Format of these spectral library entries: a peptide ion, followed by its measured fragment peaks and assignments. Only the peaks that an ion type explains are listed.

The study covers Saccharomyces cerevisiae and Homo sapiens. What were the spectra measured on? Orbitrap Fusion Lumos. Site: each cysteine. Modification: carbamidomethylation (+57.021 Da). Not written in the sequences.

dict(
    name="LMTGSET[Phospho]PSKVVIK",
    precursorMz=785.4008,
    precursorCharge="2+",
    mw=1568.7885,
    mz=[147.113, 217.138, 245.132, 260.198, 313.188, 346.180, 359.266, 458.335, 511.326, 563.829, 612.817, 614.353, 624.409, 654.335, 663.342, 679.874, 702.314, 728.862, 736.415, 770.516, 776.399, 853.553, 1014.495, 1080.570, 1112.470, 1113.569, 1126.648, 1211.545, 1224.629, 1227.697, 1310.607, 1325.682, 1423.684],
    h=[76, 99, 53, 66, 16, 12, 32, 25, 14, 14, 18, 39, 23, 16, 63, 16, 16, 27, 73, 100, 28, 37, 13, 21, 14, 12, 23, 18, 21, 54, 30, 45, 12],
    ion=["y1", "a2", "b2", "y2", "internal PSK", "b3", "y3", "y4", "internal PSKVV", "y11-H3PO4^2+", "y11^2+", "y12-H3PO4^2+", "internal PSKVVI", "y12-H2O^2+", "y12^2+", "y13-H3PO4^2+", "b7-H3PO4", "y13^2+", "parent-H3PO4^2+", "y7", "parent-H2O^2+", "y8-H3PO4", "b10-H3PO4", "y9", "b10", "b11-H3PO4", "y11-H3PO4", "b11", "y11", "y12-H3PO4", "b12", "y12", "b13"]
)
Posterior probability: 0.98